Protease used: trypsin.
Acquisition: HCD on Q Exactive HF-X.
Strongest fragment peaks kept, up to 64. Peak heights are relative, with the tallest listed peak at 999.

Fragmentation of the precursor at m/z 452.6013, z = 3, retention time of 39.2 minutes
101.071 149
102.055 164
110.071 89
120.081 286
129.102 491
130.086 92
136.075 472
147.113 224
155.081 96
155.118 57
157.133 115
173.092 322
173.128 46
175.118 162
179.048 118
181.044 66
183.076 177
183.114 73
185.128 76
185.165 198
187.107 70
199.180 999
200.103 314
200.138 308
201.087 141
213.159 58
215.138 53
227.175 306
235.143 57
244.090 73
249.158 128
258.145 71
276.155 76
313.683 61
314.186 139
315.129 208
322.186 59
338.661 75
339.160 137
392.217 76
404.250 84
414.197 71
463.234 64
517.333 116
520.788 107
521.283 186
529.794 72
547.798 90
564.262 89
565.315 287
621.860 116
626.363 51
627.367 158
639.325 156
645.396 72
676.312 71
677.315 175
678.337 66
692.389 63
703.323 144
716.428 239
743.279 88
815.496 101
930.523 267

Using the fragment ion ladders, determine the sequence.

Since the precursor at m/z 452.6013 has charge 3+, its neutral mass is 1354.782 Da.

y ladder as read from the C-terminus, with water plus a proton (19.018) as the base:
y1 147.113: +128.095 = K
y2 276.155: +129.042 = E
y3 404.250: +128.095 = K
y4 517.333: +113.083 = L/I
y5 645.396: +128.063 = Q
y6 716.428: +71.032 = A
y7 815.496: +99.068 = V
y8 930.523: +115.027 = D
The gap from the last y ion to the whole peptide (MH+) is 425.27, which corresponds to an unresolved gap

Reading, N- to C-terminus: [425.27]DVAQLKEK (unresolved stretches are given as masses). I and L are not distinguished.

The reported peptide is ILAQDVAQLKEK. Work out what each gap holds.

425.27 = ILAQ (calculated 425.264)
The whole peptide comes to 1354.782 Da, against 1354.782 measured.

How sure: almost certain, 99%
Identified fragments:
- 101.07: imm. Q
- 102.06: imm. E
- 129.10: y1-H2O
- 130.09: y1-NH3
- 147.11: y1
- 199.18: a2
- 227.18: b2
- 258.15: y2-H2O
- 276.16: y2
- 315.13: int AQD
- 404.25: y3
- 414.20: int AQDV
- 517.33: y4
- 520.79: y9-H2O^2+
- 521.28: y9-NH3^2+
- 529.79: y9^2+
- 565.32: y10^2+
- 621.86: y11^2+
- 645.40: y5
- 716.43: y6
- 815.50: y7
- 930.52: y8